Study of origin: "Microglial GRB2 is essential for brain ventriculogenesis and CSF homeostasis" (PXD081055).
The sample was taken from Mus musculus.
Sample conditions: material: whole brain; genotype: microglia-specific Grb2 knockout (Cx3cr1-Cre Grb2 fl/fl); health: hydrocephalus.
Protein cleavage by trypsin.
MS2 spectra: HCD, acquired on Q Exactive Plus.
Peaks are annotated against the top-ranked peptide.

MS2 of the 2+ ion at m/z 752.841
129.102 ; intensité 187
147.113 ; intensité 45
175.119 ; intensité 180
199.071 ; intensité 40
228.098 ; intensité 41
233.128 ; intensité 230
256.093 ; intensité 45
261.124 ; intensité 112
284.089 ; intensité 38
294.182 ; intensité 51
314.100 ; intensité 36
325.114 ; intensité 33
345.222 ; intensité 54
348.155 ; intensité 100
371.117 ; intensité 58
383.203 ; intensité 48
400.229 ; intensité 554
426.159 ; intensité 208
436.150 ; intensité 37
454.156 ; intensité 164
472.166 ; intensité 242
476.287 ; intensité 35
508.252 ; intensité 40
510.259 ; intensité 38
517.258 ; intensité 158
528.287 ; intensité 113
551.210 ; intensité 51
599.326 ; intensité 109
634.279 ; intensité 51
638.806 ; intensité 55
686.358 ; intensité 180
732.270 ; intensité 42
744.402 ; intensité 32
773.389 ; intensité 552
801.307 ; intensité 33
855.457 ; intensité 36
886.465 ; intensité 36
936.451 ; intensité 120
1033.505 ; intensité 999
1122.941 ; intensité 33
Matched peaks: y1 (175.119) | b2 (199.071) | int(PY-CO) (233.128) | int(PY) (261.124) | b3 (314.100) | int(PYS) (348.155) | b4 (371.117) | y3-NH3 (383.203) | y3 (400.229) | b5-H2O (454.156) | b5 (472.166) | y9-H2O++ (508.252) | y9++ (517.258) | y4 (528.287) | b6-H2O (551.210) | y5 (599.326) | int(PYSSAQ) (634.279) | y6 (686.358) | y7 (773.389) | b8-H2O (801.307) | y8 (936.451) | y9 (1033.505)
Match: (pyro)-QSDGTPYSSAQPQR
Reliability: very high, 99%
Runners-up: none close
Mods: cyclisation to pyroglutamate on the N-terminus
Calculated monoisotopic mass: 1503.6590 Da
Matched intensity: 80%
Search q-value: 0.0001
Protein match: G protein-regulated inducer of neurite outgrowth 1 (Gprin1, Q3UNH4)
Location: 648-661